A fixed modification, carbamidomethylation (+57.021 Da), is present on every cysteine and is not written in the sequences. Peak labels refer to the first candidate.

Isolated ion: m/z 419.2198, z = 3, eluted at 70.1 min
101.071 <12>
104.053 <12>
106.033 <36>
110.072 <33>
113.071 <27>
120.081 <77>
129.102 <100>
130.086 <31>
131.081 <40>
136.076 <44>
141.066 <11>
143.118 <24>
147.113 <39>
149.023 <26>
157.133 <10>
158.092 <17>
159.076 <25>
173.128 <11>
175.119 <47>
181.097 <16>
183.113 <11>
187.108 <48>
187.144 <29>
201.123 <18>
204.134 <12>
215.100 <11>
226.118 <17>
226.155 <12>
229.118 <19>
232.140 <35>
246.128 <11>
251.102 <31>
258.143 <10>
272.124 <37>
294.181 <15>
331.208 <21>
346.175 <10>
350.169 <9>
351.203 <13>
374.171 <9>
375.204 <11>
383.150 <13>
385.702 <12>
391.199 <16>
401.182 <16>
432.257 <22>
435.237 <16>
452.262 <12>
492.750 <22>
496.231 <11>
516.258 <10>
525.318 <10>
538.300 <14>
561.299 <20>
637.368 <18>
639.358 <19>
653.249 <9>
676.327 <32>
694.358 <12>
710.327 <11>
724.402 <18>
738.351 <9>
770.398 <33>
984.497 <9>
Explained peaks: Imm-Q 101.071; Imm-M 104.053; Imm-H 110.072; y1-H2O 129.102; y1-NH3 130.086; a2 131.081; b2-H2O 141.066; y1 147.113; b2 159.076; y2-NH3 258.143; internal MNH 383.150; y6^2 385.702; y7^2 435.237; y8^2 492.750; internal MNHI 496.231; y4 525.318; y5 639.358; y6 770.398; y8 984.497
Rank 1: GTLDVMNHIQK, probability 99%
Modified residues: none
Chemical formula: C53H90N16O17S
Monoisotopic mass: 1254.6391 Da
Order taken from the database: G1-T2, H8-Q10

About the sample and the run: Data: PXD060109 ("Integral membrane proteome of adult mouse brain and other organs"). The sample is from Mus musculus. Sample conditions: genotype: wild type; material: spleen; extract: integral membrane fraction (carbonate-extracted); time: adult. The proteins were cleaved with trypsin.